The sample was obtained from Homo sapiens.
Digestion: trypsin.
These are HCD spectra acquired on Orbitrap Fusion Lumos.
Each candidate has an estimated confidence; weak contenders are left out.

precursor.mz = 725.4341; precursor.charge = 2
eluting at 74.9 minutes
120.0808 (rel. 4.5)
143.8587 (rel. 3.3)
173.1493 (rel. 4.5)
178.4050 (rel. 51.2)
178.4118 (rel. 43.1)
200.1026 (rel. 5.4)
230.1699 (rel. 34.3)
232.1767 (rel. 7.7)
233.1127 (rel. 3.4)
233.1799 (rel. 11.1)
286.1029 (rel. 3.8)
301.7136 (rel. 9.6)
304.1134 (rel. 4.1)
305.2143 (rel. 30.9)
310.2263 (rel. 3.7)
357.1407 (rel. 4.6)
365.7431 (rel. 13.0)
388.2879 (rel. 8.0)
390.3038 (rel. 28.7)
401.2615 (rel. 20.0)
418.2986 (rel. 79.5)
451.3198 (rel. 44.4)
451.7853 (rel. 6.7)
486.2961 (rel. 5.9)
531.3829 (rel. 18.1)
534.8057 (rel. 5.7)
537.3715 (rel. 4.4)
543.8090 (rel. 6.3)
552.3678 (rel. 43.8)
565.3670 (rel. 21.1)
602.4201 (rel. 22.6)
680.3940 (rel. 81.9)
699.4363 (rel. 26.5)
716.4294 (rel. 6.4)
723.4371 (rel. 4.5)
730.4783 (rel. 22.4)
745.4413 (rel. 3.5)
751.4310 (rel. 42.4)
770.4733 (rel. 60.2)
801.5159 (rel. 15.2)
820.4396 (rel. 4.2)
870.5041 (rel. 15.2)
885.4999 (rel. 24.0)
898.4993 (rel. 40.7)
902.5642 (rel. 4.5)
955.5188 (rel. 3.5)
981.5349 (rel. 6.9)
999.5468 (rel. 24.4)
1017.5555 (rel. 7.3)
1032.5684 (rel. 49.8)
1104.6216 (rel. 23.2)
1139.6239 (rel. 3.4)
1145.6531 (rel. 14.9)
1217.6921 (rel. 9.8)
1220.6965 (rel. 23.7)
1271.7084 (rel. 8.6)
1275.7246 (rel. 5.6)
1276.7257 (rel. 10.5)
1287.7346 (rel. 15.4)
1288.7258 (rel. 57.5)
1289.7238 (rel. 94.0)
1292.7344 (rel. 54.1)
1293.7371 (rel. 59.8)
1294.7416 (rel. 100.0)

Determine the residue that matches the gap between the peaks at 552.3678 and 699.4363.
Spacing 147.0685 -> phenylalanine (F), residue mass 147.0684.

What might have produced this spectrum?
(tmtpro)-LFDAFTK(tmtpro)
Confidence in the match: very strong

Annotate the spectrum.
120.0808 [immonium F] | 305.2143 [cleaved tag] | 390.3038 [a1] | 418.2986 [b1] | 451.3198 [y1] | 537.3715 [a2] | 552.3678 [y2] | 565.3670 [b2] | 680.3940 [b3] | 699.4363 [y3] | 716.4294 [precursor-H2O²⁺] | 723.4371 [a4] | 751.4310 [b4] | 770.4733 [y4] | 870.5041 [a5] | 885.4999 [y5] | 898.4993 [b5] | 981.5349 [b6-H2O] | 999.5468 [b6] | 1032.5684 [y6]

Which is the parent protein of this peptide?
Eukaryotic translation initiation factor 5B (EIF5B, O60841), residues 1065 to 1071.

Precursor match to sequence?
Computed m/z 725.4335, giving +0.8 ppm error.